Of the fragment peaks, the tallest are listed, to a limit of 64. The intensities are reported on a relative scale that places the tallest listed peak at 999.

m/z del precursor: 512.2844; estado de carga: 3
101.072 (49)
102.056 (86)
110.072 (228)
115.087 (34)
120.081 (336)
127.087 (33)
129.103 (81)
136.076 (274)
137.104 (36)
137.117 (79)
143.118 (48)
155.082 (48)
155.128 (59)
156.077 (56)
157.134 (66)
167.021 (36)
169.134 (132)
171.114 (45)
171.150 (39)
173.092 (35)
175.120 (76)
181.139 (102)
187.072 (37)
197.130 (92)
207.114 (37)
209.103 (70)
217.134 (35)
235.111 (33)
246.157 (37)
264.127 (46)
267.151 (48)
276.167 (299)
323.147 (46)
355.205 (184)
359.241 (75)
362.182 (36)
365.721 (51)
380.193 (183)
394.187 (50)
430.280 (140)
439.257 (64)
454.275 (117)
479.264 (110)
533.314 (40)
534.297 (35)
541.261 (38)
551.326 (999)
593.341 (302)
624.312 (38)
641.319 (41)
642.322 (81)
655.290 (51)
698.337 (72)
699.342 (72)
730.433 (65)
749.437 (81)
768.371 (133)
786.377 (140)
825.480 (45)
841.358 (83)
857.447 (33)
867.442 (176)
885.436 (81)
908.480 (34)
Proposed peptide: ELHVYGSVVPVSSR[+6.0201]
Reliability: 0.99
Mods: a heavy SILAC label on R14; Chemical formula: C62[13C]6H109N19O21; Precursor mass error: +4.4 ppm; Share of listed intensity explained: 57%; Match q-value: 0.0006; Organism: Homo sapiens; Neutral mass: 1533.831 Da; Order taken from the database: E1-H3
Marked peaks:
181.139: y1
355.205: y3
454.275: y4
551.326: y5
276.167: y5++
380.193: b3
479.264: b4
642.322: b5
699.342: b6
786.377: b7
885.436: b8
533.314: y5-H2O
534.297: y5-NH3
362.182: b3-H2O
624.312: b5-H2O
768.371: b7-H2O
867.442: b8-H2O
102.056: a1
857.447: a8
169.134: VP-CO internal
197.130: VP internal
110.072: H immonium
136.076: Y immonium

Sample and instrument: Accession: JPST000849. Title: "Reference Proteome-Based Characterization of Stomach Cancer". Species sampled: Homo sapiens. Experimental condition: strain: SNU-16; material: cells; health: stomach cancer; fraction: fraction 6. The proteins were cleaved with trypsin. Acquisition: HCD on Q Exactive.